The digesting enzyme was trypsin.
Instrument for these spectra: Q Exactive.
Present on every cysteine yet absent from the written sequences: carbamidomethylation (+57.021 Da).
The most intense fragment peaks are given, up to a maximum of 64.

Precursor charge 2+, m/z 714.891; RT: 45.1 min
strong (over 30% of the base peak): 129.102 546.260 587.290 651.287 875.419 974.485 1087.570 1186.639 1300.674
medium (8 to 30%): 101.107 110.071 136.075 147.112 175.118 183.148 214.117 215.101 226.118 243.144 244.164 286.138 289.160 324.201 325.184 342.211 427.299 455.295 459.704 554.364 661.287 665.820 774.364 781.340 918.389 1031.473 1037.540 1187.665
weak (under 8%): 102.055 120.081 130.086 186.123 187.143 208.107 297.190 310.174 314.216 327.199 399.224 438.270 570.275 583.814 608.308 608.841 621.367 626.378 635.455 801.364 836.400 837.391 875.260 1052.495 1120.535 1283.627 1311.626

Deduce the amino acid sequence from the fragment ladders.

The precursor sits at m/z 714.891 with charge 2+, so the neutral mass is 1427.767 Da.

y ladder from the C-terminus, baseline water + proton = 19.018:
y1 175.118: +156.100 = R
y2 289.160: +114.042 = N
y4 546.260: +257.100 = possibly A + W, or C(+57.02) + P, or E + Q (order not shown)
y5 661.287: +115.027 = D
y6 774.364: +113.077 = L/I
y7 875.419: +101.055 = T
y8 974.485: +99.066 = V
y9 1087.570: +113.085 = L/I
y10 1186.639: +99.069 = V
y11 1300.674: +114.035 = N
Step from the last y ion to MH+: 128.10 = K

b ladder from the N-terminus, baseline proton = 1.007:
b2 243.144: +242.137 = possibly E + L/I, or K + N (order not shown)
b3 342.211: +99.067 = V
b4 455.295: +113.084 = L/I
b5 554.364: +99.069 = V

Sequence with mass gaps: KNVLVTLD[257.100]NR. Leu and Ile weigh the same, so both are written L.

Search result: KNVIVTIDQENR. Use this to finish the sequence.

QE weighs 257.101, for the gap of 257.100.
The whole peptide comes to 1427.773 Da, against 1427.767 measured.

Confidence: 99%
Marked peaks:
| m/z | ion |
|---|---|
| 974.485 | y8 |
| 1087.570 | y9 |
| 875.419 | y7 |
| 1300.674 | y11 |
| 546.260 | y4 |
| 1186.639 | y10 |
| 226.118 | b2-17 |
| 175.118 | y1 |
| 661.287 | y5 |
| 774.364 | y6 |
| 342.211 | b3 |
| 325.184 | b3-17 |
| 427.299 | a4 |
| 289.160 | y2 |
| 324.201 | b3-18 |
| 243.144 | b2 |
| 455.295 | b4 |
| 554.364 | b5 |
| 214.117 | int NV |
| 101.107 | a1 |
| 186.123 | int NV-28 |
| 438.270 | b4-17 |
| 314.216 | a3 |
| 327.199 | int NVI |
| 102.055 | immonium E |